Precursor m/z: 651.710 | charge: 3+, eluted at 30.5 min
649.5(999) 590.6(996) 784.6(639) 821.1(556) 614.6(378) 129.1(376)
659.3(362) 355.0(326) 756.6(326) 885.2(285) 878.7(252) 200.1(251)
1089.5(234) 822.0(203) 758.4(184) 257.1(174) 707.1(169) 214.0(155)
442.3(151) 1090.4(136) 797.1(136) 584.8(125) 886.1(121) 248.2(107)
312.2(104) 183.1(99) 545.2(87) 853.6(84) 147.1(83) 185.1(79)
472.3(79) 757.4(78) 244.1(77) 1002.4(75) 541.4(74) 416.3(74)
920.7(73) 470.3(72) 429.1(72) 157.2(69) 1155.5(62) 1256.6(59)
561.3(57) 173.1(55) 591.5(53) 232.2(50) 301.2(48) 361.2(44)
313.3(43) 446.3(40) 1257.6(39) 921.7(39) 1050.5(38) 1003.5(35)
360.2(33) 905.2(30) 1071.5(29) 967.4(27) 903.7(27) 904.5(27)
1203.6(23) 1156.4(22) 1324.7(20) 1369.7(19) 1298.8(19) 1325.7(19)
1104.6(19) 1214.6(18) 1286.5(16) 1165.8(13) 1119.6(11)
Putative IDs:
#1 IAKEVDPQGQRTIGVITK [firm, 99%]
Mods: none
Chemical formula: C85H149N25O27
Monoisotopic mass: 1952.1055 Da
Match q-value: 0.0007
Protein: Dynamin-1 (Dnm1, P39053)
Protein positions: 189-206
Organism: Mus musculus
Measured neutral mass: 1952.108 Da
Residues whose order the peaks leave open: P7-V15
Peaks accounted for: 129.1 y1-H2O, 147.1 y1, 185.1 b2, 248.2 y2, 361.2 y3, 541.4 b5, 590.6 y16³⁺, 649.5 y12²⁺, 707.1 y13²⁺, 756.6 y14²⁺, 797.1 b15²⁺, 821.1 y15²⁺, 853.6 b16²⁺, 885.2 y16²⁺, 920.7 y17²⁺

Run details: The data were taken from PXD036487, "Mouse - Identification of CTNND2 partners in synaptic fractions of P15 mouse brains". Species: Mus musculus. Sample details: strain: Swiss; material: brain synaptic membrane fraction; time: postnatal day 15. Proteins were digested with trypsin. Spectra were acquired by HCD fragmentation; the instrument was Orbitrap Fusion. The fragment scans are low resolution (about ±0.5 m/z).